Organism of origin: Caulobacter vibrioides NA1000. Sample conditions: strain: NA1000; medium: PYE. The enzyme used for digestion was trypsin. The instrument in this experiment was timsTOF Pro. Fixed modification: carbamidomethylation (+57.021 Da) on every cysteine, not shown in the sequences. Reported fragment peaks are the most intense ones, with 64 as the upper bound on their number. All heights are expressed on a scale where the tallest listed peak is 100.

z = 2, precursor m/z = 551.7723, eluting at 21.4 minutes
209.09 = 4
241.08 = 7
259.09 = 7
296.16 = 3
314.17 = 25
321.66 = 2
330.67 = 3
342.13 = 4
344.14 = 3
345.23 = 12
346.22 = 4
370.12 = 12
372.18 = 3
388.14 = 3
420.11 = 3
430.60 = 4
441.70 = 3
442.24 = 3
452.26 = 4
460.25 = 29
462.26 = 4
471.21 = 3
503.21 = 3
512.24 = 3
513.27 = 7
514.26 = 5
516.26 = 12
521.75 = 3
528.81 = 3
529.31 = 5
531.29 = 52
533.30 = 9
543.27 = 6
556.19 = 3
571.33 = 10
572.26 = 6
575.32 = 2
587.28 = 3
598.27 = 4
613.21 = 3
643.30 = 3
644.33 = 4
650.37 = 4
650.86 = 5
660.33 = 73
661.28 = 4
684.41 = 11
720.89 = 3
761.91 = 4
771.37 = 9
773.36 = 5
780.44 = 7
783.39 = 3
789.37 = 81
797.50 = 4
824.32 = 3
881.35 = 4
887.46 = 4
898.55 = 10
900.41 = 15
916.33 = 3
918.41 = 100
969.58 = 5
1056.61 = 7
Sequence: ALEEEADGLR
Reliability: 0.99
Modified residues: none | Theoretical neutral mass: 1101.5302 Da | Bond coverage: 7 of 9 | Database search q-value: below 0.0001 | Protein: Intermediate filament-like cell shape determinant creS (creS, A0A0H3CD98) | Location: 338-347 | Organism: Caulobacter vibrioides | Measured neutral mass: 1101.530 Da
Peak assignments: 918.41 (y8); 789.37 (y7); 660.33 (y6); 531.29 (y5); 460.25 (y4); 314.17 (b3); 900.41 (y8-H2O); 370.12 (int. EEE-H2O); 345.23 (y3); 516.26 (y9++); 771.37 (y7-H2O); 513.27 (y5-H2O); 259.09 (int. EE); 241.08 (int. EE-H2O); 572.26 (b5); 543.27 (p-NH3++); 514.26 (y5-NH3); 643.30 (b6); 372.18 (int. LEE); 388.14 (int. EEE); 442.24 (y4-H2O); 330.67 (y6++); 296.16 (b3-H2O); 321.66 (y6-H2O++)